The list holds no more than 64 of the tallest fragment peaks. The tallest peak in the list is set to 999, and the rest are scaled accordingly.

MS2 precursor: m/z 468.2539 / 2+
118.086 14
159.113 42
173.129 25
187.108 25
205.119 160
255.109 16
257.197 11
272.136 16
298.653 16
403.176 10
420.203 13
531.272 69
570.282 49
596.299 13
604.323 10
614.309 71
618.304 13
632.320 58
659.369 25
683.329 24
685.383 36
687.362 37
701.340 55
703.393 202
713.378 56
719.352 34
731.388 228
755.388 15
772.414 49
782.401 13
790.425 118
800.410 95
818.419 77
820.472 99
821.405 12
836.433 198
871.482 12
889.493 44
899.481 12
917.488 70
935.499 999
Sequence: DRMKTVSV (99%)
Mods: none
Elemental formula: C38H70N12O13S
Matched intensity: 74%
Bonds covered: 7 of 7
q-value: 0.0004
Taxon: Homo sapiens
Neutral mass: 934.493 Da
Stretches of unproven order: none
Ion assignments: y1 = 118.09, y2 = 205.12, y7 = 820.47, b2 = 272.14, b3 = 403.18, b4 = 531.27, b5 = 632.32, b6 = 731.39, b7 = 818.42, y2-H2O = 187.11, b2-NH3 = 255.11, b5-H2O = 614.31, b6-H2O = 713.38, b7-H2O = 800.41, a5 = 604.32, a6 = 703.39, a7 = 790.43, prec = 935.50

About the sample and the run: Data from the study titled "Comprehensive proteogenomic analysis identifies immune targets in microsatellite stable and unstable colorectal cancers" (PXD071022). The sample derives from Homo sapiens. Recorded for this sample: material: primary tumor tissue (colon); clinical group: colorectal adenocarcinoma; extract: HLA class I peptides (W6/32 immunoprecipitation). Measurement was carried out with no protease digestion. Acquisition instrument: Orbitrap Ascend.